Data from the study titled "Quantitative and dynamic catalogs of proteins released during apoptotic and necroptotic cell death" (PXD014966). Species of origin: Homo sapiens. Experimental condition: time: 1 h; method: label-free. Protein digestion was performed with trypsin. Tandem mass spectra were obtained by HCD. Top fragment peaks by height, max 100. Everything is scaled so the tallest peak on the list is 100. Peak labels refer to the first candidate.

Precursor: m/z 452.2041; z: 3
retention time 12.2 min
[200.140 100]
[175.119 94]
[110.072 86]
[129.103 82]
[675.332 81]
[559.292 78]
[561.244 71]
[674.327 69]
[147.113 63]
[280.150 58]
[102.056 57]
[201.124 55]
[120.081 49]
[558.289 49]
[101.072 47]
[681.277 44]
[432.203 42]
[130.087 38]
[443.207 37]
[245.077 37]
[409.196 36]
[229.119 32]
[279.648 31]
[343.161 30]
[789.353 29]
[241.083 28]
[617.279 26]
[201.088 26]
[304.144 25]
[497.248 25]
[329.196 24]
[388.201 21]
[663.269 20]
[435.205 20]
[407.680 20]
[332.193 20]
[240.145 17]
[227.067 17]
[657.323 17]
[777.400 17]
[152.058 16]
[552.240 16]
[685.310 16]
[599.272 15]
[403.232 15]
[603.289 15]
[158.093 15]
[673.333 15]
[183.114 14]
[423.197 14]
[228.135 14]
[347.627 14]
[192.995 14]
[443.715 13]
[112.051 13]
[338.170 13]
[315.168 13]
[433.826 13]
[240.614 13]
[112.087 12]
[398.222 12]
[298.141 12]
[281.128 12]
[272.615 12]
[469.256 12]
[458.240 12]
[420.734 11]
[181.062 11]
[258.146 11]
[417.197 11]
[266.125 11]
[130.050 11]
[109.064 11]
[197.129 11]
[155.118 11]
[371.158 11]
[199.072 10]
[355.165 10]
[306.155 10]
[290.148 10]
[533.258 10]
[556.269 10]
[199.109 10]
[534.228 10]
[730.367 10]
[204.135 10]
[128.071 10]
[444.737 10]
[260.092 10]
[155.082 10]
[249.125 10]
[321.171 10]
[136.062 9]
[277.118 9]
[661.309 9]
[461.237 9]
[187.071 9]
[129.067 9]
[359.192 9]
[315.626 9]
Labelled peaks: 101.07 imm Q | 102.06 imm E | 112.09 imm R-NH3 | 129.10 y1-H2O | 130.09 y1-NH3 | 147.11 y1 | 240.15 b2-CH4SO | 258.15 y2-H2O | 272.62 b4-NH3++ | 281.13 b4++ | 304.14 b2 | 359.19 y3-CH4SO | 423.20 y3 | 432.20 b3 | 497.25 b4-CH4SO | 534.23 y4-H2O | 552.24 y4 | 561.24 b4 | 617.28 y5-CH4SO | 663.27 y5-H2O | 674.33 b5 | 681.28 y5 | 730.37 y6-CH4SO
Best candidate: RM(+15.99)QEIEEM(+15.99)EK, confident
Monoisotopic mass: 1353.5905 Da
Matched intensity: 30%
Bond coverage: 7 of 9
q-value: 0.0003
Taxon: Homo sapiens